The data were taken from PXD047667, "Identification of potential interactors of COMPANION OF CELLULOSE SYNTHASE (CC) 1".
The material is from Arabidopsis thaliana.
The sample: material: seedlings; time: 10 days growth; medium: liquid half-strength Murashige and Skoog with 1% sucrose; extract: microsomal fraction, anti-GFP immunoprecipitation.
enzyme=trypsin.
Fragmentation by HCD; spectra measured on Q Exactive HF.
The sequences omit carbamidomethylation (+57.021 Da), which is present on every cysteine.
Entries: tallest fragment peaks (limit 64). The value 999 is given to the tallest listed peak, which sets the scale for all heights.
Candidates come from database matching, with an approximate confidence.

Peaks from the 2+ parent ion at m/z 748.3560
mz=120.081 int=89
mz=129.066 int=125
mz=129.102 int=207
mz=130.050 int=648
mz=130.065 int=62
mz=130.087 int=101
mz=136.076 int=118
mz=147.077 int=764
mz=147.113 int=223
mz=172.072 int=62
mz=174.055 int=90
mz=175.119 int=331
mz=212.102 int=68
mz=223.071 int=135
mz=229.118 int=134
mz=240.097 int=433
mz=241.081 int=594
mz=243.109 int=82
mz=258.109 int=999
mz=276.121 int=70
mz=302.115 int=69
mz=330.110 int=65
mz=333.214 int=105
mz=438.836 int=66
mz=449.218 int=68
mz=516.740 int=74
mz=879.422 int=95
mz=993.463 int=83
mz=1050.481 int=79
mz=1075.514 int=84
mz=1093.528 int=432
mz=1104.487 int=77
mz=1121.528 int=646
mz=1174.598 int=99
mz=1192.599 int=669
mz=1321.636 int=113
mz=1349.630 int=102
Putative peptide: EYRDTTLNGAVEQ, 0.98
Mods: none
Calculated mass: 1494.6951 Da
Precursor error: +1.6 ppm
Intensity explained: 58%
Bonds covered: 7 of 12
Peptide ends: one end was not made by the enzyme
Residues the ladder does not order: E1-R3, D4-L7
Peak labels: [(258.109, "y2-H2O"), (147.077, "y1"), (130.050, "y1-NH3"), (1121.528, "b10"), (1093.528, "a10"), (229.118, "VE internal"), (129.066, "y1-H2O"), (136.076, "Imm-Y"), (1321.636, "a12"), (1349.630, "b12"), (879.422, "b7"), (993.463, "b8"), (243.109, "NGA internal"), (1050.481, "b9"), (1104.487, "b10-NH3"), (516.740, "b9-H2O²⁺"), (276.121, "y2"), (449.218, "b3"), (172.072, "NG internal")]